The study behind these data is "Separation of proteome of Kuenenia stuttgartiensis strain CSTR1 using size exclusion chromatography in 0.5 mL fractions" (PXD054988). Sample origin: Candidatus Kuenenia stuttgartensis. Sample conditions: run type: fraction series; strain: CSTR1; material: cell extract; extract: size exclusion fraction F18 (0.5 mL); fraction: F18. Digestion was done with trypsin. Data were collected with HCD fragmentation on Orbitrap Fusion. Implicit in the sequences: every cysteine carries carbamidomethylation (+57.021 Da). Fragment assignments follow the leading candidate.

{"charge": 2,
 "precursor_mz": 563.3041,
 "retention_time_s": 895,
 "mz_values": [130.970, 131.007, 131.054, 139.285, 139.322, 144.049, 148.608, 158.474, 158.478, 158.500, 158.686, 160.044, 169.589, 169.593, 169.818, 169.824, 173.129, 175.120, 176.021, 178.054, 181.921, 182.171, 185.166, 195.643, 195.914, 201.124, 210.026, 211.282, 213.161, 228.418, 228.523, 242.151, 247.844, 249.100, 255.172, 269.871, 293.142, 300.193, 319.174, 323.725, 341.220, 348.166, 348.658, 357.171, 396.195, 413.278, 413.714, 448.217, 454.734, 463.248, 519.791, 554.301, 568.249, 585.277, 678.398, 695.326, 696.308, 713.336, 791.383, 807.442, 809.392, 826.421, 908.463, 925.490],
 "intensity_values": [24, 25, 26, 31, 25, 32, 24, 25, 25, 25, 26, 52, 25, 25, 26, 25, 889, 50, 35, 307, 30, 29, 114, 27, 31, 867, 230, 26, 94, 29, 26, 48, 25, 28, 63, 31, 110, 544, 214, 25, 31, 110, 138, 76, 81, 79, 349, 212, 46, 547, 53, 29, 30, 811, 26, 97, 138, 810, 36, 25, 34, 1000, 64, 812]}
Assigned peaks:
y1: 175.120
y3: 319.174
y4: 448.217
y5: 585.277
y5 2+: 293.142
y6: 713.336
y6 2+: 357.171
y7: 826.421
y7 2+: 413.714
y8: 925.490
y8 2+: 463.248
y9 2+: 519.791
b2: 201.124
b3: 300.193
b4: 413.278
b6: 678.398
b7: 807.442
y5-NH3: 568.249
y6-H2O: 695.326
y6-NH3: 696.308
y6-H2O 2+: 348.166
y6-NH3 2+: 348.658
y7-NH3: 809.392
y8-NH3: 908.463
y8-NH3 2+: 454.734
a2: 173.129
prec-H2O 2+: 554.301
int IV-CO: 185.166
int IV: 213.161
int LQ: 242.151
int VLQ: 341.220
Peptide: SIVLQHEGSR, 0.99
Formula: C47H80N16O16 | Calculated mass: 1124.5938 Da | Mass error: -0.2 ppm | Taxon: Kuenenia stuttgartiensis | Measured neutral mass: 1124.594 Da